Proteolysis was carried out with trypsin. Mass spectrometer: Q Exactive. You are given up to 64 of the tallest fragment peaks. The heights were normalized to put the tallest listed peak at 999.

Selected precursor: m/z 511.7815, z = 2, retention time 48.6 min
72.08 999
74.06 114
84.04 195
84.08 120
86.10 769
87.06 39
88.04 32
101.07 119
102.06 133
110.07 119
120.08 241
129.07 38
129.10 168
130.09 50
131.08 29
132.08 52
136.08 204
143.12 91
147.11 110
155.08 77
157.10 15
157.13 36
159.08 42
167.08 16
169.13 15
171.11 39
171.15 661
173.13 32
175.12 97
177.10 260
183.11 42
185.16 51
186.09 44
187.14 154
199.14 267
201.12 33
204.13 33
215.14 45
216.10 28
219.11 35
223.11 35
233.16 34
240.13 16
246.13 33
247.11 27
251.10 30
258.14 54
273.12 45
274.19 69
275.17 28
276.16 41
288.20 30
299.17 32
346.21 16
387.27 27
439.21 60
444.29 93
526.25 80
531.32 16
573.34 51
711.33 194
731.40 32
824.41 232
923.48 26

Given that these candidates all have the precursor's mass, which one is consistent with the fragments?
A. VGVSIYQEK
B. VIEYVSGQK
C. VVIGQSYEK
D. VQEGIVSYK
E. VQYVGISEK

C - VVIGQSYEK. For the b and y ions, the match counts are 4 for A, 3 for B, 8 for C, 2 for D and 3 for E.

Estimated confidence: firm, 99%
Peak identities: imm V at 72.08, imm E-18 at 84.04, imm K-17 at 84.08, imm L/I at 86.10, imm Q at 101.07, imm E at 102.06, y1-18 at 129.10, y1-17 at 130.09, imm Y at 136.08, internal IG-28 at 143.12, y1 at 147.11, internal IG at 171.11, a2 at 171.15, internal GQ at 186.09, b2 at 199.14, internal QS at 216.10, internal SY-28 at 223.11, internal SY at 251.10, y2-18 at 258.14, internal GQS at 273.12, y2 at 276.16, internal IGQ at 299.17, y3 at 439.21, y4 at 526.25, y6 at 711.33, y7 at 824.41, y8 at 923.48